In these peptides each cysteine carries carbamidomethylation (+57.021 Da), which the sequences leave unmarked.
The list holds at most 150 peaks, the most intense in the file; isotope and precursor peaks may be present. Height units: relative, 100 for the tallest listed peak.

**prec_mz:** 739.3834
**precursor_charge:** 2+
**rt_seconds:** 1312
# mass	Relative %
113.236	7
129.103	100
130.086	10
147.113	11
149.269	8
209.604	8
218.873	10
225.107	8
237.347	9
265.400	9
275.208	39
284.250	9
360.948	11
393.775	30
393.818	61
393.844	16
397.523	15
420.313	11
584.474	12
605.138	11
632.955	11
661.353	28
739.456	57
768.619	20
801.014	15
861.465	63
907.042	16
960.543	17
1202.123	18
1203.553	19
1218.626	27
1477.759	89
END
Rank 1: KMEEVTVAEADKK (high)
Precursor error: +1.9 ppm
Backbone bonds with an ion: 6 of 12
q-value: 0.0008
Measured neutral mass: 1476.752 Da
Residues whose order the peaks leave open: K1-M2, T6-V7, A8-D11
Fragment assignments:
y1-H2O+ 129.103
y1-NH3+ 130.086
y1+ 147.113
y2+ 275.208
y6+ 661.353
y8+ 861.465
y9+ 960.543
b11+ 1203.553
y11+ 1218.626
p+ 1477.759

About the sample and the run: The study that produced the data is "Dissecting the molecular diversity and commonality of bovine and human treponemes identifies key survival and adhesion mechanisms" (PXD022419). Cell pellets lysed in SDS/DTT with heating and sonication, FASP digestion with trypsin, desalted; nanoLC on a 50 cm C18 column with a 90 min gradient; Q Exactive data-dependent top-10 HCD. Digestion of the proteins employed trypsin. Data were collected on Q Exactive.